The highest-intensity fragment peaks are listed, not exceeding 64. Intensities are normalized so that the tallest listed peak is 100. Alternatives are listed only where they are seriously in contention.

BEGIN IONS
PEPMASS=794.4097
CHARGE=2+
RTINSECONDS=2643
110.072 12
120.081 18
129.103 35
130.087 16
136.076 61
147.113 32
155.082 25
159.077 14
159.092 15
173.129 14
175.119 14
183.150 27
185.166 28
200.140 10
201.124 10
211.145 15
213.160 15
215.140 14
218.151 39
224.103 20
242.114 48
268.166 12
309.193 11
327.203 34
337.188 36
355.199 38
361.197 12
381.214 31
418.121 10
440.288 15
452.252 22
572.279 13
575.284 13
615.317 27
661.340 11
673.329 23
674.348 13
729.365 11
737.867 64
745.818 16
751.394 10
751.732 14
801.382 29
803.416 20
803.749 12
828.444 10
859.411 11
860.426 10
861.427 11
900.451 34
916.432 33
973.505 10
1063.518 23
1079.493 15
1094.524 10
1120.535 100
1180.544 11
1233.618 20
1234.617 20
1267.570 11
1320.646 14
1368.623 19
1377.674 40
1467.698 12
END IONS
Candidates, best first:
* LPGSIGYVE(cam)YAYAK (90%)
Mods: carbamidomethylation on E9
Chemical formula: C75H110N16O22
Intensity explained: 65%
Bonds covered: 13 of 13
Observed mass: 1586.805 Da
Residues whose order the peaks leave open: none
Assignments: y1-H2O at 129.103; y1-NH3 at 130.087; immonium Y at 136.076; y1 at 147.113; internal PG at 155.082; a2 at 183.150; y2-H2O at 200.140; y2-NH3 at 201.124; b2 at 211.145; y2 at 218.151; internal PGS-H2O at 224.103; internal PGS at 242.114; b3 at 268.166; a4 at 327.203; b4-H2O at 337.188; b4 at 355.199; y3 at 381.214; y4 at 452.252; internal PGSIGY at 575.284; y5 at 615.317; y13(2+) at 737.867; y6 at 801.382; y7 at 900.451; b9 at 973.505; y8 at 1063.518; y9 at 1120.535; y10 at 1233.618; y10 isotope at 1234.617; y11 at 1320.646; y12 at 1377.674

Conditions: Protein cleavage by trypsin. The peptide ions were fragmented by HCD; the mass spectrometer was Orbitrap Fusion Lumos.